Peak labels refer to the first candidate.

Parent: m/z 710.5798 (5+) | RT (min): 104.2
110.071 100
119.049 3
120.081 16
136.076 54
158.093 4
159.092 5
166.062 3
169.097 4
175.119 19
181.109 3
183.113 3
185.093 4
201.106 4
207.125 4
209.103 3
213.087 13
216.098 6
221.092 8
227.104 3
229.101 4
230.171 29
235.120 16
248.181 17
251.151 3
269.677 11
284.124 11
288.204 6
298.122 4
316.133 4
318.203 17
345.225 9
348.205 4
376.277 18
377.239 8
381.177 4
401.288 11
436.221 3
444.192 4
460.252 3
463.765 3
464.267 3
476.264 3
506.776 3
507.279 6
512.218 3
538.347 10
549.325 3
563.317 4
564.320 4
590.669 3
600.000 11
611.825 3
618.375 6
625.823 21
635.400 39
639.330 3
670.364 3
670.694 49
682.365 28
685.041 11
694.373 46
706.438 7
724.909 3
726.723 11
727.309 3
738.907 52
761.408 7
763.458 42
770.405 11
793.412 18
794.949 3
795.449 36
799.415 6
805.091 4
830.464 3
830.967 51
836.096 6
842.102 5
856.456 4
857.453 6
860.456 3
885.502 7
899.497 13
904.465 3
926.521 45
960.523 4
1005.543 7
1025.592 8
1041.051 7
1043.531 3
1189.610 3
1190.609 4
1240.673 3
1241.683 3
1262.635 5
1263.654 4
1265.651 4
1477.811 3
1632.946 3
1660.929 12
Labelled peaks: 175.119 [y1] | 288.204 [y2] | 401.288 [y3] | 538.347 [y4] | 269.677 [y4^2] | 635.400 [y5] | 318.203 [y5^2] | 706.438 [y6] | 763.458 [y7] | 926.521 [y8] | 463.765 [y8^2] | 1025.592 [y9] | 1240.673 [y11] | 770.405 [y14^2] | 377.239 [b1] | 625.823 [b8^2] | 682.365 [b9^2] | 738.907 [b10^2] | 795.449 [b11^2] | 1660.929 [b12] | 830.967 [b12^2] | 899.497 [b13^2] | 600.000 [b13^3] | 1005.543 [b15^2] | 670.694 [b15^3] | 1041.051 [b16^2] | 694.373 [b16^3] | 726.723 [b17^3] | 799.415 [b19^3] | 842.102 [b20^3] | 158.093 [y1-NH3] | 618.375 [y5-NH3] | 761.408 [y14-H2O^2] | 1189.610 [b19-H2O^2] | 169.097 [AP internal] | 181.109 [AH-CO internal] | 185.093 [PD-CO internal] | 201.106 [PM-CO internal] | 207.125 [HP-CO internal] | 209.103 [AH internal] | 213.087 [PD internal] | 216.098 [SQ internal] | 221.092 [YG internal] | 229.101 [PM internal] | 235.120 [HP internal] | 251.151 [HL internal] | 284.124 [PDA internal] | 298.122 [PMS-H2O internal] | 316.133 [PMS internal] | 348.205 [PHL internal] | 381.177 [PDAP internal] | 444.192 [PMSQ internal] | 512.218 [PDAPM internal] | 110.071 [imm(H)] | 120.081 [imm(F)] | 136.076 [imm(Y)] | 230.171 [cleaved tag] | 464.267 [y8^2 isotope] | 1241.683 [y11 isotope]
Putative peptide: [TMT6plex]-FERPQYAEILLAHPDAPMSQVYGAPHLLR 0.99
Theoretical neutral mass: 3547.8601 Da
Precursor error: +0.7 ppm
Backbone bonds with an ion: 21 of 28
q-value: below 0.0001
Taxon: Homo sapiens

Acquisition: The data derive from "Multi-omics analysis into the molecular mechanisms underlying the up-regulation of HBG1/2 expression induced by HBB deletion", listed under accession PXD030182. This sample is of Homo sapiens origin. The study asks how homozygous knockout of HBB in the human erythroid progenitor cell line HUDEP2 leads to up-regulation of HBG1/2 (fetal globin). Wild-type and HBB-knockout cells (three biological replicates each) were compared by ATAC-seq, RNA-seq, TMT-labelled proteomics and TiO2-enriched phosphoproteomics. FASP trypsin digestion, 6-plex TMT labelling, HPLC peptide fractionation, TiO2 phosphopeptide enrichment; nano-LC (EASY-nLC 1000) C18 gradient with formic acid/acetonitrile, Orbitrap Exploris 480, DDA top-15 HCD. Recorded for this sample: strain: HUDEP2; material: cells; mixed conditions: wild type and HBB knockout. The digestion used trypsin. Fragmented by HCD.